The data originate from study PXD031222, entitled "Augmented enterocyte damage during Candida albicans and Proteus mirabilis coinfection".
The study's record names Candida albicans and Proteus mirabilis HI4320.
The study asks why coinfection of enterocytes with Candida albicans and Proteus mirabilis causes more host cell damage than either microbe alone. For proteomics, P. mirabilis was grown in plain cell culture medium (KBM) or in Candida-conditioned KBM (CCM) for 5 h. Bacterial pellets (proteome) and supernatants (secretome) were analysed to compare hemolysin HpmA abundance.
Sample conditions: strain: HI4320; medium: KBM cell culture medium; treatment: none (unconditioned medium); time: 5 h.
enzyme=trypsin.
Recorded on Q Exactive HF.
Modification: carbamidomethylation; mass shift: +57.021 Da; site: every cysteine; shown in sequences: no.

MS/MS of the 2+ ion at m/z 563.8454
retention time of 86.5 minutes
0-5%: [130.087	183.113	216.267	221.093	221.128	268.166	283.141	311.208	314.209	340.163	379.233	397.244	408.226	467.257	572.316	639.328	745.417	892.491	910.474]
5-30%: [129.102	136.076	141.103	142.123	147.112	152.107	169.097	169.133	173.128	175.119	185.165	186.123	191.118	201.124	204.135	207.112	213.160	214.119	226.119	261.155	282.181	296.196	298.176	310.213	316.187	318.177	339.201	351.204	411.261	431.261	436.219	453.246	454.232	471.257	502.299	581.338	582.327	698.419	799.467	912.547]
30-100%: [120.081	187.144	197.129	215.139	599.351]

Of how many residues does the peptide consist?
The peptide has 11 residues.

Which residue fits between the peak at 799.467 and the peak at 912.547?
The spacing of 113.080 matches leucine or isoleucine (L/I), whose residue mass is 113.084.

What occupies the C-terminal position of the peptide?
Lysine (K).

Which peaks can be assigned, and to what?
599.351 is y6, 187.144 is a2, 215.139 is b2, 197.129 is b2-H2O, 431.261 is y4, 318.177 is y3, 169.097 is int(PA), 298.176 is int(TVP), 129.102 is y1-H2O, 799.467 is y8, 698.419 is y7, 582.327 is y6-NH3, 282.181 is int(PAL), 147.112 is y1, 261.155 is y2, 141.103 is int(PA-CO), 411.261 is b4-H2O, 310.213 is b3-H2O, 173.128 is int(TV-CO), 502.299 is y5, 453.246 is int(PALGN), 339.201 is int(PALG), 316.187 is int(TIT), 296.196 is int(ITV-H2O), 201.124 is int(TV), 912.547 is y9, 130.087 is y1-NH3, 183.113 is int(TV-H2O), 268.166 is int(VPA), 314.209 is int(ITV)

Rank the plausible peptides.
1. ITITVPALGNK, probability 0.99

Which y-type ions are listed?
y1, y2, y3, y4, y5, y6, y7, y8 and y9.

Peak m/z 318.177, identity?
At m/z 318.177 the ion is y3, which denotes the last 3 residues (GNK), charge 1+.

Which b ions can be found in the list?
b2.